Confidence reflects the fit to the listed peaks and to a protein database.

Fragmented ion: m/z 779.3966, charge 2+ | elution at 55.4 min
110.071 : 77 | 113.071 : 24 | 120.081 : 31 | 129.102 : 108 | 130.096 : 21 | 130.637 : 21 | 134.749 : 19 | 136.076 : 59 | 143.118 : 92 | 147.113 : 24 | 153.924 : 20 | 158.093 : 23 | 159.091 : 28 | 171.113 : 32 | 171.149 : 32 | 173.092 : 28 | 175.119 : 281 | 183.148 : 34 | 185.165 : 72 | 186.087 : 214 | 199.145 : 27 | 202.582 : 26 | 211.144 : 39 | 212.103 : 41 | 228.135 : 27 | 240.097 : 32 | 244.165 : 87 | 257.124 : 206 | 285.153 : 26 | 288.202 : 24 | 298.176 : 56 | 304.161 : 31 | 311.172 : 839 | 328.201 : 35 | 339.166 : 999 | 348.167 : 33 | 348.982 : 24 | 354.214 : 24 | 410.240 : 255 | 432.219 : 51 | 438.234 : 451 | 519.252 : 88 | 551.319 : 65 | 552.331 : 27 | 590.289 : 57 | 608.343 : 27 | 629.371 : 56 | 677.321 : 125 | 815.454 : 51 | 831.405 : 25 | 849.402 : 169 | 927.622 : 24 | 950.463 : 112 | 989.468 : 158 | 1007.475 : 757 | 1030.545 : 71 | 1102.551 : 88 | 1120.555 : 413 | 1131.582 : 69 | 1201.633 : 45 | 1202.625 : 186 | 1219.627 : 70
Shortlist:
1. [-17.0265]-QGAVVIGTATSASGAER: 99%
Chemical formula: C64H108N20O25 | Matched intensity: 72% | Measured neutral mass: 1556.779 Da | Order taken from the database: Q1-A3, A9-T10, G14-A15
Labelled peaks:
  143.118 int AV-CO
  158.093 y1-NH3
  171.113 int AV
  171.149 int VV-CO
  173.092 int TA
  175.119 y1
  199.145 int VV
  212.103 a3
  228.135 int GAV
  240.097 b3
  304.161 y2
  311.172 a4
  339.166 b4
  410.240 a5
  432.219 y4
  438.234 b5
  519.252 y5
  551.319 b6
  590.289 y6
  608.343 b7
  677.321 y7
  849.402 y9
  989.468 y11-H2O
  1007.475 y11
  1102.551 y12-H2O
  1120.555 y12
  1219.627 y13

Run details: The digestion used trypsin. Fragmentation by HCD; spectra measured on Q Exactive.